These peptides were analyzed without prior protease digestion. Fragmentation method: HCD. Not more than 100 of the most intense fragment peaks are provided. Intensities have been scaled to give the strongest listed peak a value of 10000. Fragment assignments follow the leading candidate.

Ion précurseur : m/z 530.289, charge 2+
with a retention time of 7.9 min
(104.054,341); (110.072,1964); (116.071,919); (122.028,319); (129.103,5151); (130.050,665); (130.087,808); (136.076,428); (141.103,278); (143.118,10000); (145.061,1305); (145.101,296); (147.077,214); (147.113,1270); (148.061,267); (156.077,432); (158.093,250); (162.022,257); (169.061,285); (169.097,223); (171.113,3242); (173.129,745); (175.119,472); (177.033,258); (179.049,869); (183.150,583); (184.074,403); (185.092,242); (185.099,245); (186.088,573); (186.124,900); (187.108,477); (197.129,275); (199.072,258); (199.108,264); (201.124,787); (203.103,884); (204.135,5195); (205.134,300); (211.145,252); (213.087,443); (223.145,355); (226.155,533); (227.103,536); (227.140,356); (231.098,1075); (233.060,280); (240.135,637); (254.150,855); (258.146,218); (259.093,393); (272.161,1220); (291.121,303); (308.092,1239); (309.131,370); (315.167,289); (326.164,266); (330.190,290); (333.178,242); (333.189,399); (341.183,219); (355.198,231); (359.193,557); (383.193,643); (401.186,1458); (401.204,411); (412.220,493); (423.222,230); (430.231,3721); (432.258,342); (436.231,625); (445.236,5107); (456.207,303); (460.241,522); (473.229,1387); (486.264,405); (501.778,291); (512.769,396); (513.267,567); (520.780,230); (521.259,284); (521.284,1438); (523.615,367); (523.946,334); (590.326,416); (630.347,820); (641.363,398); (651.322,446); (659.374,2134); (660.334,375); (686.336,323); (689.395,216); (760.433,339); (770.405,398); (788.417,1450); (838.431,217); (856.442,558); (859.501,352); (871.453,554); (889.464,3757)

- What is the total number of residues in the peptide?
  Residue count: 10.

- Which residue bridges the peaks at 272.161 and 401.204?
  The observed gap, 129.043, agrees with the residue mass of glutamate (E), 129.043.

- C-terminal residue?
  It is lysine (K).

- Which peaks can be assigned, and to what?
  147.113 -> y1 +K, 204.135 -> y2 +G, 333.178 -> y3 +E, 430.231 -> y4 +P, 659.374 -> y6 +KT, 330.190 -> y6(2+), 788.417 -> y7 +E, 889.464 -> y8 +T, 445.236 -> y8(2+), 501.778 -> y9(2+) +I, 171.113 -> b2 +GI, 272.161 -> b3 +T, 401.204 -> b4 +E, 630.347 -> b6 +KT, 856.442 -> b8 +PE, 129.103 -> y1-H2O, 130.087 -> y1-NH3, 186.124 -> y2-H2O, 187.108 -> y2-NH3, 315.167 -> y3-H2O, 412.220 -> y4-H2O, 513.267 -> y5-H2O, 641.363 -> y6-H2O, 770.405 -> y7-H2O, 871.453 -> y8-H2O, 436.231 -> y8-H2O(2+), 254.150 -> b3-H2O, 383.193 -> b4-H2O, 355.198 -> b7-H2O(2+), 838.431 -> b8-H2O, 143.118 -> a2, 521.284 -> precursor-H2O(2+), 199.108 -> internal-TP, 203.103 -> internal-TE-CO, 213.087 -> internal-TE-H2O, 227.103 -> internal-PE, 231.098 -> internal-TE, 240.135 -> internal-EK-H2O, 258.146 -> internal-EK, 341.183 -> internal-TEK-H2O, 359.193 -> internal-TEK, 460.241 -> internal-TEKT

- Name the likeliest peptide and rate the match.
  1. GITEKTPEGK 0.99

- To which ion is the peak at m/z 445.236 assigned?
  Peak at m/z 445.236, assigned y8(2+): the last 8 residues (TEKTPEGK), charge 2+.

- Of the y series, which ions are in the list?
  y1, y2, y3, y4, y6, y7, y8 and y9.